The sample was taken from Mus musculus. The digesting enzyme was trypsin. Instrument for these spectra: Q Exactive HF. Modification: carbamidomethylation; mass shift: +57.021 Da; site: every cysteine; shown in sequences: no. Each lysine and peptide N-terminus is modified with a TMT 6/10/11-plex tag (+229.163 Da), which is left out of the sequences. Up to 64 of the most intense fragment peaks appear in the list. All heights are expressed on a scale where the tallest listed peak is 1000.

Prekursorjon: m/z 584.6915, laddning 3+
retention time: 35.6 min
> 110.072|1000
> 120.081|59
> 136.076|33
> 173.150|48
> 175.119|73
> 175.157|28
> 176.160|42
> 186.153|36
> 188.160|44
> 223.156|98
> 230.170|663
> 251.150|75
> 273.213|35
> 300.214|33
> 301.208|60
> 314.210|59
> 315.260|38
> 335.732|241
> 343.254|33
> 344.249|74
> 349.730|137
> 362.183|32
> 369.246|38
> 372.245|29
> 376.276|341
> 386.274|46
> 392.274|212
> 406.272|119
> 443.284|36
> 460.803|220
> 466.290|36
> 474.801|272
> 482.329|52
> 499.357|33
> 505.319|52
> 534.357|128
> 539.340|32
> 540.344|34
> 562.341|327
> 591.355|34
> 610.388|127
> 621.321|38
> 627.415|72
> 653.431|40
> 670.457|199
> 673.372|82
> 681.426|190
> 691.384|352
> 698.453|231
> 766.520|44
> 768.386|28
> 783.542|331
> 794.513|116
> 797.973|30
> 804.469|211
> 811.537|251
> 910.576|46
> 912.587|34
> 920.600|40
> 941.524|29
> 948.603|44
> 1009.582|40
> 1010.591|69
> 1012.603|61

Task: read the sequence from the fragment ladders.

A precursor at m/z 584.6915 with charge 3+ means a neutral mass of 1751.053 Da.

Beginning at water plus a proton (19.018), read the y ions from the C-terminus:
y1 376.276: +357.258 = K(+229.16)
y2 505.319: +129.043 = E
y3 562.341: +57.022 = G
y4 691.384: +129.043 = E
y5 804.469: +113.085 = L/I
y6 941.524: +137.055 = H
What remains between the final y ion and the whole peptide (MH+)? 810.54 = a gap, not read here

Reading from the N-terminal end, the b series starts at a proton (1.007):
b1 386.274: +385.267 = R with the terminal +229.16
b2 499.357: +113.083 = L/I
b3 627.415: +128.058 = Q
b4 698.453: +71.038 = A
b5 811.537: +113.084 = L/I
b6 948.603: +137.066 = H

RLQAIHLEGEK matches; calculated mass 1751.046 Da. These steps cannot tell L from I.

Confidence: 0.99
Identified fragments: 376.276: y(1) +K, 505.319: y(2) +E, 562.341: y(3) +G, 691.384: y(4) +E, 804.469: y(5) +L, 941.524: y(6) +H, 386.274: b(1) +R, 499.357: b(2) +L, 627.415: b(3) +Q, 314.210: b(3)²⁺, 698.453: b(4) +A, 349.730: b(4)²⁺, 811.537: b(5) +I, 406.272: b(5)²⁺, 948.603: b(6) +H, 474.801: b(6)²⁺, 673.372: y(4)-H2O, 482.329: b(2)-NH3, 610.388: b(3)-NH3, 681.426: b(4)-NH3, 794.513: b(5)-NH3, 466.290: b(6)-NH3²⁺, 670.457: a(4), 783.542: a(5), 920.600: a(6), 223.156: int. IH-CO, 251.150: int. IH, 110.072: imm(H), 230.170: cleaved tag